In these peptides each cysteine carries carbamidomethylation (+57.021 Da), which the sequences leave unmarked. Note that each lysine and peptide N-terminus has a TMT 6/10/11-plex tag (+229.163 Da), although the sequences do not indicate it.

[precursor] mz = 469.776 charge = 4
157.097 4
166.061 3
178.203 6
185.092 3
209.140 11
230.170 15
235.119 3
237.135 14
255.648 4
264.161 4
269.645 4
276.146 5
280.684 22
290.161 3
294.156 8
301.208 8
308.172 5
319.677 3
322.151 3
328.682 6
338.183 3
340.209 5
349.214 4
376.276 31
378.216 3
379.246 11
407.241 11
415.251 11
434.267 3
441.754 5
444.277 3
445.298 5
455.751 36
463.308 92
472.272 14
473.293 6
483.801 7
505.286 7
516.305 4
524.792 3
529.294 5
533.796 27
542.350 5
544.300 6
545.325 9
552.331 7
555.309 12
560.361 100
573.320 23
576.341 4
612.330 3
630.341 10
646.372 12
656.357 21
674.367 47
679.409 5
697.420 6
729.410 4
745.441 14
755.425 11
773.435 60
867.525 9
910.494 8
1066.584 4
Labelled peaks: 376.276 y1+ | 463.308 y2+ | 560.361 y3+ | 280.684 y3++ | 697.420 y4+ | 349.214 y4++ | 867.525 y6+ | 434.267 y6++ | 483.801 y7++ | 552.331 y8++ | 301.208 b1+ | 415.251 b2+ | 472.272 b3+ | 573.320 b4+ | 674.367 b5+ | 773.435 b6+ | 910.494 b7+ | 455.751 b7++ | 505.286 b8++ | 1066.584 b9+ | 533.796 b9++ | 445.298 y2-H2O+ | 542.350 y3-H2O+ | 679.409 y4-H2O+ | 340.209 y4-H2O++ | 555.309 b4-H2O+ | 656.357 b5-H2O+ | 755.425 b6-H2O+ | 524.792 b9-H2O++ | 444.277 a3+ | 545.325 a4+ | 646.372 a5+ | 745.441 a6+ | 157.097 int(VG) | 185.092 int(PS) | 209.140 int(VH-CO) | 235.119 int(HP) | 237.135 int(VH) | 294.156 int(HVG) | 308.172 int(GIH) | 322.151 int(HPS) | 338.183 int(TVH) | 407.241 int(HVGI) | 230.170 cleaved tag
Rank 1: ANGTTVHVGIHPSK
Confidence in the match: confident, 99%
Runners-up: none in contention
Elemental formula: C77[13C]8H140N22[15N]2O23
Calculated mass: 1875.0732 Da
Bond coverage: 13 of 13
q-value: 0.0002

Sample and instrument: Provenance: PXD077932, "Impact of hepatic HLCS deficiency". The specimen is from Mus musculus. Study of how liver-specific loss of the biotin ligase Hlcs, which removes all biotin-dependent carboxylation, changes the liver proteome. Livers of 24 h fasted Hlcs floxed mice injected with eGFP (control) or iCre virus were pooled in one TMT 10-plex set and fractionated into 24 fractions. Recorded for this sample: run type: fraction series; material: liver; genotype: Hlcs floxed; time: 24 h fasted; tmt mix: eGFP-injected control and iCre-injected Hlcs liver knockout; fraction: 5. Enzymatic digestion was performed using trypsin. The spectra come from Orbitrap Fusion Lumos, and fragmentation was by HCD.